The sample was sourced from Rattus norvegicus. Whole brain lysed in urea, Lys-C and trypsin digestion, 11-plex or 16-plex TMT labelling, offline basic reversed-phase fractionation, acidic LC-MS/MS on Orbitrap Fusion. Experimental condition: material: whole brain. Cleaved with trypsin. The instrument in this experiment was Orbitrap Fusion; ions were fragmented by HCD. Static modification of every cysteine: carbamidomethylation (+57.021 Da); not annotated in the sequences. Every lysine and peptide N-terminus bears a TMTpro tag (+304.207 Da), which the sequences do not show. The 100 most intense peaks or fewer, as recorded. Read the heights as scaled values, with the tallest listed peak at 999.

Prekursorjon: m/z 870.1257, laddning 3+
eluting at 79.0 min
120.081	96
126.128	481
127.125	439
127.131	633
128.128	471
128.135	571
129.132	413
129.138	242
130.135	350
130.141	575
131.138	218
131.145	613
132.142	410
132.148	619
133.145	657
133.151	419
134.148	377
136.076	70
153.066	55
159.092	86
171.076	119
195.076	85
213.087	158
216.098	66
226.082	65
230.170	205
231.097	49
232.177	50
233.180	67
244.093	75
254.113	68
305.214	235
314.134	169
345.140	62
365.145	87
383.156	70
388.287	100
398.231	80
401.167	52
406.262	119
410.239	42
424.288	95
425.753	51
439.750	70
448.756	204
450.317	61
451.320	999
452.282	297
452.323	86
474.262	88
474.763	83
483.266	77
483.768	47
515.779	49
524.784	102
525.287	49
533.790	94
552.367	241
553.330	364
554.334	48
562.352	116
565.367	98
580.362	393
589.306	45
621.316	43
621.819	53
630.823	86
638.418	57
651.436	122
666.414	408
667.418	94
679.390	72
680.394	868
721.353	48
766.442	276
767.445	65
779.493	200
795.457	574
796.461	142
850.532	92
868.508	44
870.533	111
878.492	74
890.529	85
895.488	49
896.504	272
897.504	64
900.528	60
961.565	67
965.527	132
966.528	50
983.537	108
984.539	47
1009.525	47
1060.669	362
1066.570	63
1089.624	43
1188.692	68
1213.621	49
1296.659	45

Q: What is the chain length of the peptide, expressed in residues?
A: Its length is 17 residues.

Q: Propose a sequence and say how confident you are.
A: TFLETSTETALTNEWEK
Conf.: very strong
Lower-ranked matches: none

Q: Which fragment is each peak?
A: imm F (120.081), reporter (126.128), reporter (127.125), reporter (127.131), reporter (128.128), reporter (128.135), reporter (129.132), reporter (129.138), reporter (130.135), reporter (130.141), reporter (131.138), reporter (131.145), reporter (132.142), reporter (132.148), reporter (133.145), reporter (133.151), reporter (134.148), imm W (159.092), tag ion (305.214), int TNE (345.140), b(1) (406.262), y(1) (451.320), y(1) iso1 (452.323), b(2) (553.330), b(2) iso1 (554.334), y(2)-H2O (562.352), y(2) (580.362), a(3) (638.418), b(3) (666.414), b(3) iso1 (667.418), y(3) (766.442), y(3) iso1 (767.445), b(4) (795.457), b(4) iso1 (796.461), a(5) (868.508), b(5)-H2O (878.492), y(4) (895.488), b(5) (896.504), b(5) iso1 (897.504), b(6)-H2O (965.527), b(6)-H2O iso1 (966.528), b(6) (983.537), b(6) iso1 (984.539), y(5) (1009.525), b(7)-H2O (1066.570), b(8) (1213.621), b(9)-H2O (1296.659)

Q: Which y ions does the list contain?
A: y1, y2, y3, y4 and y5.

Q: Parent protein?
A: Erythrocyte membrane protein band 4.1-like 3 (Epb41l3, A6KF70), residues 757 to 773 (not unique: other genes encoding it, 2).

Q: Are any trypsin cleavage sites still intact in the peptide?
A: No, none.